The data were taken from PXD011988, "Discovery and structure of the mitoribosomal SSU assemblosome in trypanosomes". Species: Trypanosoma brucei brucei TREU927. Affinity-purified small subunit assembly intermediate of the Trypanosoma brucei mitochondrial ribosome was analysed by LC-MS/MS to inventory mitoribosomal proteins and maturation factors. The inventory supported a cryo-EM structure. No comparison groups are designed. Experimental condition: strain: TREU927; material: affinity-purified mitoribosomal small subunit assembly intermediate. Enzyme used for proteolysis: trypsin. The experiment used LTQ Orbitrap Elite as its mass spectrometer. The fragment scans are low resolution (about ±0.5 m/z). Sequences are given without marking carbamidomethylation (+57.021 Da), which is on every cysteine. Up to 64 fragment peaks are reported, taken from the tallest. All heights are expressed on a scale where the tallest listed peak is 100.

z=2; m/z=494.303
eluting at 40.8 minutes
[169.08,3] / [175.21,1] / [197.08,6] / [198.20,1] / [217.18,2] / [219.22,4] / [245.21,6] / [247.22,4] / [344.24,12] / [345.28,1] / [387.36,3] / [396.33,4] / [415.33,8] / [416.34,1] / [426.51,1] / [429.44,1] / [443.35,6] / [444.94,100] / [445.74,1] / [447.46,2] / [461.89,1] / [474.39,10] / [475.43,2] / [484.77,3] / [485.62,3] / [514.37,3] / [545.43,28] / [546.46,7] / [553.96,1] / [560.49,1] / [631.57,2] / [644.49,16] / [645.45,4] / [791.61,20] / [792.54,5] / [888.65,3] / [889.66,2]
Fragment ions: 169.08: a2, 175.21: y1, 197.08: b2, 344.24: b3, 387.36: y3, 396.33: y7(2+), 415.33: a4, 443.35: b4, 444.94: y8(2+), 474.39: y4, 475.43: y4+i, 514.37: b5, 545.43: y5, 546.46: y5+i, 644.49: y6, 645.45: y6+i, 791.61: y7, 792.54: y7+i, 888.65: y8, 889.66: y8+i
Peptide call: VPFVASVLR, 0.99
Molecular formula: C47H78N12O11 | Calculated mass: 986.5913 Da | Cleavages seen: 7 of 8 | Protein match: Uncharacterized protein (Tb05.1P6.750, Q57ZP8) | Residues: 252-260 | Species: Trypanosoma brucei | Observed mass: 986.591 Da | Order not shown by the fragments: V7-L8